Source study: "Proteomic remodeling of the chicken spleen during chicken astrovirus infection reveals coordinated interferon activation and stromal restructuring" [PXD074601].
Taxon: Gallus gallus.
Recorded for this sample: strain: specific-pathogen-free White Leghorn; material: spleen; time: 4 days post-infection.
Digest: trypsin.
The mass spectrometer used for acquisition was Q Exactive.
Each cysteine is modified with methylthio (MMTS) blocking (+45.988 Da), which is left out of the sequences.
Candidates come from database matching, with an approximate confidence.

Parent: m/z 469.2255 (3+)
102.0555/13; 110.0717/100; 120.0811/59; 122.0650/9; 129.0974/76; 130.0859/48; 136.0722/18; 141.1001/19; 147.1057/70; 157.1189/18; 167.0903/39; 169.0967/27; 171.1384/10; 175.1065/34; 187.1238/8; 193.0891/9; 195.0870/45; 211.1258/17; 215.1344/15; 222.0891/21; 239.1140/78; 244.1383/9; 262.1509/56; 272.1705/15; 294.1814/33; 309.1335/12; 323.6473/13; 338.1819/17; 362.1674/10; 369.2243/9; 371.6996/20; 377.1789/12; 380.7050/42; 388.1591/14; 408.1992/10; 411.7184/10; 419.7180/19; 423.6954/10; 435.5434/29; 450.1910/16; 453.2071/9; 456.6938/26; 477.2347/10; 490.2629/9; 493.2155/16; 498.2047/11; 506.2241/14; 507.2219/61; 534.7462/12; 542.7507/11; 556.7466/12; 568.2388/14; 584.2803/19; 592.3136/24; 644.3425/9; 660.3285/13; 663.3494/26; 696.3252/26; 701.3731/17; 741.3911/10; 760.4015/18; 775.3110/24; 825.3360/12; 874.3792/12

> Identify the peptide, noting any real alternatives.
* THVDDHGHNVFK [0.99]

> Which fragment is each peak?
110.0717,imm(H)
120.0811,imm(F)
130.0859,y1-NH3
239.1140,b2
294.1814,y2
338.1819,b3
408.1992,internal-GHNV
419.7180,y7^2
435.5434,y11^3
450.1910,b8^2
453.2071,b4
477.2347,y8^2
490.2629,y4-NH3
498.2047,b9-H2O^2
534.7462,y9^2
556.7466,b10^2
568.2388,b5
584.2803,y10^2
701.3731,y6